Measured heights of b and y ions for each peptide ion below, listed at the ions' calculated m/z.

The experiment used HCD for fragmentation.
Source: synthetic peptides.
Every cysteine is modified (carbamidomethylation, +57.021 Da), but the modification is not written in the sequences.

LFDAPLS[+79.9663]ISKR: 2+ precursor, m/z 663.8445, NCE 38
175.119 [100.00](y1) 261.160 [56.98](b2)
376.187 [91.99](b3) 390.246 [23.00](y3)
440.736 [33.01](y7 2+) 503.330 [23.00](y4)
670.328 [12.00](y5) 951.502 [13.00](y8)

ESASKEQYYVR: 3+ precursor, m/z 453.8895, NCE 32
175.119 [41.99](y1) 217.082 [3.00](b2)
219.129 [3.00](y3 2+) 274.187 [43.99](y2)
300.661 [2.00](y4 2+) 437.251 [100.00](y3)
493.259 [28.00](y7 2+) 503.246 [2.00](b5)
536.775 [36.01](y8 2+) 572.293 [16.00](y9 2+)
600.314 [64.99](y4) 615.809 [8.00](y10 2+)
728.373 [38.99](y5) 857.415 [62.99](y6)
985.510 [5.00](y7) 1072.542 [3.00](y8)

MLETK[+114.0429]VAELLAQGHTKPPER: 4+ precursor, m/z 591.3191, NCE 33
175.119 [31.01](y1) 245.132 [26.00](b2)
401.214 [12.00](y3) 461.249 [22.00](y8 2+)
498.267 [68.99](y4) 525.278 [21.00](y9 2+)
560.797 [100.00](y10 2+) 617.339 [89.01](y11 2+)
626.362 [24.00](y5) 663.701 [12.00](y17 3+)
673.881 [41.99](y12 2+) 727.410 [34.01](y6)
738.402 [50.98](y13 2+) 773.920 [93.02](y14 2+)
816.428 [15.00](b6) 823.455 [40.99](y15 2+)
921.490 [22.00](y8) 944.524 [29.00](y16 2+)
1016.508 [15.00](b8) 1049.549 [14.00](y9)
1120.586 [16.00](y10)